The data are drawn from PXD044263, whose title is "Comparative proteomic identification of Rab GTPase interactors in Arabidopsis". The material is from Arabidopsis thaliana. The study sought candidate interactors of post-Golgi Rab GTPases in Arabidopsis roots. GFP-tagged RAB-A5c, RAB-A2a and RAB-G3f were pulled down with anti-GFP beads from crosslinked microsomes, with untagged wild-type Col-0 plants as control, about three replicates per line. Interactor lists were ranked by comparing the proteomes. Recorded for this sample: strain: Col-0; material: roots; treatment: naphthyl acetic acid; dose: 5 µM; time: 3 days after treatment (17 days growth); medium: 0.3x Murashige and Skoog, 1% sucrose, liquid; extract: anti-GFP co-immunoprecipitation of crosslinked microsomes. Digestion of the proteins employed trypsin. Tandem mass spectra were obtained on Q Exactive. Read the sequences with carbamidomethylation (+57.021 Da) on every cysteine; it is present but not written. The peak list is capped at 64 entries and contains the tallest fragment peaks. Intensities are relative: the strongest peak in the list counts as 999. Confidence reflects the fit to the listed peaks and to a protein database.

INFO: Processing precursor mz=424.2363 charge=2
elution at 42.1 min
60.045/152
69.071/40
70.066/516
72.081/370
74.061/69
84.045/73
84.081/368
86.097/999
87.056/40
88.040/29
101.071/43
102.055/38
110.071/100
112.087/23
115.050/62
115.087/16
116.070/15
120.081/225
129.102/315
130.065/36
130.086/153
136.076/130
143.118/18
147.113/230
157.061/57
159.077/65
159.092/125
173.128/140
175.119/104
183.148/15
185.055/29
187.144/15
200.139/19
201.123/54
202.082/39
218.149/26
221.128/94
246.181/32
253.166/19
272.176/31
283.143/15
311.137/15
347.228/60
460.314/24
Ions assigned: 60.045: a(1), 72.081: V immonium, 74.061: T immonium, 84.081: K-NH3 immonium, 86.097: L/I immonium, 87.056: N immonium, 129.102: y(1)-H2O, 130.086: y(1)-NH3, 147.113: y(1), 159.092: W immonium, 173.128: internal-TV-CO, 185.055: b(2)-NH3, 201.123: internal-TV, 202.082: b(2), 246.181: y(2), 347.228: y(3), 460.314: y(4)
Assignment: SNWLTVK
ID confidence: 99%
Elemental formula: C39H62N10O11 | Calculated mass: 846.4600 Da | Matched intensity: 63% | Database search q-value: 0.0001 | Measured neutral mass: 846.458 Da | Order not shown by the fragments: S1-N2